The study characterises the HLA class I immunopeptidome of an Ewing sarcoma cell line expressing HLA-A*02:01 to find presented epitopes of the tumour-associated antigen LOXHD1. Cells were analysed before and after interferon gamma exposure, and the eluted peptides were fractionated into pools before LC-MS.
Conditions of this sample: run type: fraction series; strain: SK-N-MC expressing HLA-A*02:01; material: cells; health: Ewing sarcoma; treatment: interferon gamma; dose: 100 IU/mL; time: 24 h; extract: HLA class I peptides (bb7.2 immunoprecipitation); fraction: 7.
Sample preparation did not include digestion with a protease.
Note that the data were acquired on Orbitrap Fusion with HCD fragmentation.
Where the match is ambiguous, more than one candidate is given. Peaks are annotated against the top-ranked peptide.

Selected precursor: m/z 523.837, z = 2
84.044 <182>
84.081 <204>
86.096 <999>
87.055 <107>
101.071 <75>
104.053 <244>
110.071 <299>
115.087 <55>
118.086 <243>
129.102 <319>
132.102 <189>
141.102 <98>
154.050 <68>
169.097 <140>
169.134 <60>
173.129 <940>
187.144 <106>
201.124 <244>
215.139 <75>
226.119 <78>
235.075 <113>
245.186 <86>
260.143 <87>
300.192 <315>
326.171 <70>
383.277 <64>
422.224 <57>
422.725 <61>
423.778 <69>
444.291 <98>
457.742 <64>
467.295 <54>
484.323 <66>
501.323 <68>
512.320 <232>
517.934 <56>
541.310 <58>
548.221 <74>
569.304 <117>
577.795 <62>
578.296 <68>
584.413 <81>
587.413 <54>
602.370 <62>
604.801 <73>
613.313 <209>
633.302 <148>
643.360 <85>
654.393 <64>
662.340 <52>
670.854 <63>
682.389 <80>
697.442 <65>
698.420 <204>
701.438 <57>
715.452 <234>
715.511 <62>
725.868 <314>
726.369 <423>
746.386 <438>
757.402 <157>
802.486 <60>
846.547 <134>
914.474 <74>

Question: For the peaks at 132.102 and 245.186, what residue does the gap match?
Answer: The spacing comes out at 113.084. That corresponds to leucine or isoleucine (L/I), residue mass 113.084.

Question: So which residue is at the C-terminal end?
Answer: Leucine or isoleucine (L/I)

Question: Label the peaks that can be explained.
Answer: y1+ +L at 132.102 | y2+ +L at 245.186 | y5+ +KIT at 587.413 | y6+ +K at 715.511 | y7+ +M at 846.547 | y7++ at 423.778 | b2+ +SL at 201.124 | b6+ at 701.438 | b7+ +T at 802.486 | a2+ at 173.129 | int LMKK at 501.323 | Imm-K-NH3 at 84.081 | Imm-L/I at 86.096 | Imm-M at 104.053

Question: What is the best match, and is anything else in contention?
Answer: SLMKKITLL
Conf.: confident, 99%
Probable co-eluting peptide: RM(+15.99)LSELPAL, 2+, precursor 523.29. Ions: y3+ at 300.192 | b5+ at 633.302 | b6+ at 746.386 | b8+ at 914.474